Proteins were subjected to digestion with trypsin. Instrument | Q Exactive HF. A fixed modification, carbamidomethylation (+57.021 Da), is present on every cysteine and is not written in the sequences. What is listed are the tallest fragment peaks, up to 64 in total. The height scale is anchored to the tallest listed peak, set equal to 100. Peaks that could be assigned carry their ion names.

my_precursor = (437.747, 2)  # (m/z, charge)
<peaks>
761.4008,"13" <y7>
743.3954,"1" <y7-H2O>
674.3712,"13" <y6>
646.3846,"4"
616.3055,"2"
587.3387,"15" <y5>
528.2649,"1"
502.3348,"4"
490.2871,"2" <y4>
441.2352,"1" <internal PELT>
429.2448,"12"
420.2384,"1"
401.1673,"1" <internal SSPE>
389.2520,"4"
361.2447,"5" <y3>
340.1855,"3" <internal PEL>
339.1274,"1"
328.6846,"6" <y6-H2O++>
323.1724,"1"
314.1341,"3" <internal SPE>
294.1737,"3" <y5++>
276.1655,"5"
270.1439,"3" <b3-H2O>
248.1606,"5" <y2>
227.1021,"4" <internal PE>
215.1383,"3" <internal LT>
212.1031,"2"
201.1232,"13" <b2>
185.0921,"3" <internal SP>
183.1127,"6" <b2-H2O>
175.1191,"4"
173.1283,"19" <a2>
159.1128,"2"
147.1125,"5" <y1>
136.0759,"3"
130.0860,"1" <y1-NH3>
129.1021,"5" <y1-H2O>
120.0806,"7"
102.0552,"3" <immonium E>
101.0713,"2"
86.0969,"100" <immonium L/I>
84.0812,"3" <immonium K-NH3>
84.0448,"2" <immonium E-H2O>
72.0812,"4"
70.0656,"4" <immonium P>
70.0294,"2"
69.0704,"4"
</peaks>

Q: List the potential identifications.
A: {"ISSPELTK": 0.99}

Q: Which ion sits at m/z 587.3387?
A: At m/z 587.3387 the ion is y5, which denotes the last 5 residues (PELTK), charge 1+.